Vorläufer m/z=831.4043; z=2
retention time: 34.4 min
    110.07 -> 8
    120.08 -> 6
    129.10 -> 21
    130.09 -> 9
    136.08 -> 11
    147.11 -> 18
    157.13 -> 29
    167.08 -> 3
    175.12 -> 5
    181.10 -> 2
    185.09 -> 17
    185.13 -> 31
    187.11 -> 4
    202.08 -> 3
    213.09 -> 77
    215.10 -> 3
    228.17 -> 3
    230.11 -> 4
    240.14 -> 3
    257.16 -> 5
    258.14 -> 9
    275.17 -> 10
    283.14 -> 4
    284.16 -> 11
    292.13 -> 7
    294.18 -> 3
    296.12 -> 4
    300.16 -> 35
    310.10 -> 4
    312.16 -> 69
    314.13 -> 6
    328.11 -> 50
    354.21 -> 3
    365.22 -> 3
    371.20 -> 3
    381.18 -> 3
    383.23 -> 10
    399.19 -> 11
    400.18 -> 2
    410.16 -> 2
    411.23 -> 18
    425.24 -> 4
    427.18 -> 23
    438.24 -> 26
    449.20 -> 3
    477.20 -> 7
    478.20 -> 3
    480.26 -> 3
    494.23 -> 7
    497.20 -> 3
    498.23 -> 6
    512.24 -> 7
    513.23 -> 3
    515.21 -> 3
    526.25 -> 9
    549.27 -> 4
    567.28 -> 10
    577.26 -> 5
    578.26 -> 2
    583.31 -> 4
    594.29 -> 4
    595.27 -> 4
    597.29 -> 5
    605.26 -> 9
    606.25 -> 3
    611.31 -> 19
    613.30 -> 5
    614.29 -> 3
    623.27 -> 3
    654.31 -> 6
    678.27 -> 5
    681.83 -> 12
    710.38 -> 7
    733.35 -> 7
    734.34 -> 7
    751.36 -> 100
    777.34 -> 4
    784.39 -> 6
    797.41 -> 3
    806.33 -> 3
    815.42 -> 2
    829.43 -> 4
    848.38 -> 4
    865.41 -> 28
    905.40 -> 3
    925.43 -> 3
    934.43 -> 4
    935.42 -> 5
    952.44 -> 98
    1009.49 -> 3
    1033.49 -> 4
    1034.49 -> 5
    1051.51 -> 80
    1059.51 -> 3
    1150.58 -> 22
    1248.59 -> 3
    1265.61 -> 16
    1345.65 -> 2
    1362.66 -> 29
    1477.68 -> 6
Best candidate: LADPDVVSNPSEYQK (0.99)
Modified residues: none; Theoretical neutral mass: 1660.7944 Da; Cleavages seen: 13 of 14; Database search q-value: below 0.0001; Neutral mass: 1660.794 Da; Residues the ladder does not order: L1-A2
Ions assigned: 751.36 y6, 952.44 y8, 1051.51 y9, 213.09 internal DP, 312.16 internal PDV, 328.11 internal DPD, 300.16 b3, 185.13 b2, 157.13 a2, 1362.66 y12, 865.41 y7, 438.24 y3, 427.18 internal DPDV, 1150.58 y10, 129.10 y1-H2O, 611.31 b6, 411.23 internal PDVV, 147.11 y1, 185.09 internal PS, 1265.61 y11, 681.83 y12++, 136.08 imm. Y, 567.28 y4, 275.17 y2, 130.09 y1-NH3, 526.25 y9++, 258.14 y2-NH3, 605.26 internal PSEYQ, 512.24 b5, 494.23 b5-H2O, 733.35 y6-H2O, 710.38 b7, 734.34 y6-NH3, 292.13 internal YQ, 477.20 internal PSEY, 654.31 y5, 1477.68 y13, 257.16 y2-H2O, 935.42 y8-NH3, 1034.49 y9-NH3, 583.31 a6, 848.38 y7-NH3, 187.11 internal VS, 549.27 y4-H2O, 1033.49 y9-H2O, 934.43 y8-H2O, 167.08 internal PS-H2O, 215.10 internal DV, 797.41 b8, 202.08 internal SN

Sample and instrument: Digestion enzyme: trypsin. Tandem mass spectra were obtained by HCD.